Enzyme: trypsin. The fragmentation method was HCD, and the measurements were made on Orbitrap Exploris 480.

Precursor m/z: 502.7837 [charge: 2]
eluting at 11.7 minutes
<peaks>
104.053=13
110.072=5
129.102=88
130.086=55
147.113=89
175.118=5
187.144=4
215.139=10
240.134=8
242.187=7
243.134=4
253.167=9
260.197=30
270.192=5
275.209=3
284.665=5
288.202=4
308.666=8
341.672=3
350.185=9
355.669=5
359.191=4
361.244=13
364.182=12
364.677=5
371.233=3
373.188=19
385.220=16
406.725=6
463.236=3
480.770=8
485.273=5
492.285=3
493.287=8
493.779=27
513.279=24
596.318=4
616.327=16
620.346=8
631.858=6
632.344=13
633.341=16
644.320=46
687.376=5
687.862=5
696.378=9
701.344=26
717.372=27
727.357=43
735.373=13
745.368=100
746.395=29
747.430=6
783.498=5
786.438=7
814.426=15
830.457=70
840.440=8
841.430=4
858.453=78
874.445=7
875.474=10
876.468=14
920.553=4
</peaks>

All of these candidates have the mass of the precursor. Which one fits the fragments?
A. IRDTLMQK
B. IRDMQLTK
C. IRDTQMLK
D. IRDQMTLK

Answer: D, IRDQMTLK. Totals of matched b and y ions: 6 for A, 8 for B, 9 for C and 13 for D.

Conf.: 99%
Peak assignments:
y1 +K 147.113
y2 +L 260.197
y3 +T 361.244
y4 +M 492.285
y5 +Q 620.346
y6 +D 735.373
b2 +IR 270.192
b3 +D 385.220
b4 +Q 513.279
b5 +M 644.320
b6 +T 745.368
b6^2 373.188
b7 +L 858.453
y1-H2O 129.102
y1-NH3 130.086
y2-H2O 242.187
y7-NH3 874.445
b2-NH3 253.167
b6-H2O 727.357
b6-H2O^2 364.182
b6-NH3^2 364.677
b7-H2O 840.440
b7-NH3 841.430
a5 616.327
a6 717.372
a7 830.457
p-H2O^2 493.779
int TL-CO 187.144
int TL 215.139
Imm-M 104.053